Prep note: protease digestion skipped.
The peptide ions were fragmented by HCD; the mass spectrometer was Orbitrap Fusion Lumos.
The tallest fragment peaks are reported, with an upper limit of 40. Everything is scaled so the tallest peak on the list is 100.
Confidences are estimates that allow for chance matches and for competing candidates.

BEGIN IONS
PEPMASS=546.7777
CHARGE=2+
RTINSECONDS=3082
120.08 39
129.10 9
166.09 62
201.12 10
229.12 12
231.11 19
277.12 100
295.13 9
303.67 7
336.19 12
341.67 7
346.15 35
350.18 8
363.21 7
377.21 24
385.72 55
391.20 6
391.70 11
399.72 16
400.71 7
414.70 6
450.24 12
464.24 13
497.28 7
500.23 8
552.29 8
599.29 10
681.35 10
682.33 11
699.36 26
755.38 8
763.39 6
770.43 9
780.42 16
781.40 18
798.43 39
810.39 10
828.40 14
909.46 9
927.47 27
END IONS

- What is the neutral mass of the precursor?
  1091.541 Da; that is (m/z − 1.00728) times 2.

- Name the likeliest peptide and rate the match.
  AKHTNFVEF (very strong)

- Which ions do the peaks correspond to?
  y2-18 = 277.12, y1 = 166.09, imm F = 120.08, b7 = 798.43, b8 = 927.47, b6 = 699.36, b7-17 = 781.40, b7-18 = 780.42, b7(2+) = 399.72, b8(2+) = 464.24, internal VE = 229.12, b6-17 = 682.33, internal VE-28 = 201.12, b6-18 = 681.35, a7 = 770.43, b8-18 = 909.46, y2 = 295.13, b5 = 552.29, b6(2+) = 350.18, internal HTNF = 500.23, b6-17(2+) = 341.67, b7-17(2+) = 391.20

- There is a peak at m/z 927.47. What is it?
  That peak, m/z 927.47, is b8: the first 8 residues (AKHTNFVE), charge 1+.

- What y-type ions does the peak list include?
  y1 and y2.